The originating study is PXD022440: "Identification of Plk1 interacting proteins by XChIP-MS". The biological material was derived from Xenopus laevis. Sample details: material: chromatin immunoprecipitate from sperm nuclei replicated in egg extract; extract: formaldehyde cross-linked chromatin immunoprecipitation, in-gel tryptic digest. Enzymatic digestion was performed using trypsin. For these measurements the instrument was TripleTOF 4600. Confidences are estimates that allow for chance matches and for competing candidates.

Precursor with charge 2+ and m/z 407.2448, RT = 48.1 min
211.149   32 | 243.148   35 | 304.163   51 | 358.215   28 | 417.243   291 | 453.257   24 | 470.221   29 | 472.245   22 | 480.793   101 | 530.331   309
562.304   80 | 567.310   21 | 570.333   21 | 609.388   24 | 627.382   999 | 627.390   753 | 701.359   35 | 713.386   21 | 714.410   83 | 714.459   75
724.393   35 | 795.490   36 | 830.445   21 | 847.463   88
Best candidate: VSPLIER
Conf.: 99%
Mods: none; Precursor error: -0.7 ppm; Backbone bonds with an ion: 5 of 6; Neutral mass: 812.475 Da
Fragment matches:
y2+ 304.163
y3+ 417.243
y4+ 530.331
y5+ 627.382
y6+ 714.410